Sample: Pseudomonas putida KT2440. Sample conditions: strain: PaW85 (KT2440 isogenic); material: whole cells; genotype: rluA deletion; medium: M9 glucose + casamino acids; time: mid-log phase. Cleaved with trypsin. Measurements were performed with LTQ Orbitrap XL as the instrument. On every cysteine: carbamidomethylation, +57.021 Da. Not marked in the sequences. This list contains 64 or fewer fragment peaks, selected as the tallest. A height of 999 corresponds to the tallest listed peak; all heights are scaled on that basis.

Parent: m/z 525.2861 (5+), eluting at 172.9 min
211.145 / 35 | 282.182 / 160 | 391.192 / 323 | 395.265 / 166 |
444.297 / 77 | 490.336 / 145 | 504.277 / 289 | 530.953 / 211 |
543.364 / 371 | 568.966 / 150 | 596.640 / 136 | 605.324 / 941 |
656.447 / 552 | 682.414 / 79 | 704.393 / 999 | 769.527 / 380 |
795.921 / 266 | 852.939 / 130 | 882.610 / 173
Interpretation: KTVVDGIAHIHASFNNTIVTITDR (confidence 0.90)
Mods: none; Calculated monoisotopic mass: 2621.3925 Da; Precursor mass error: +0.6 ppm; Matched intensity: 59%; Bond coverage: 6 of 23; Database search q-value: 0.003; Protein match: Small ribosomal subunit protein uS11 (rpsK, P59374); Protein positions: 14-37; Protein's organism: Pseudomonas putida
Fragment matches:
mz,ion
391.19,y3
504.28,y4
530.95,b15^3
568.97,b16^3
605.32,y5
704.39,y6
795.92,b15^2
852.94,b16^2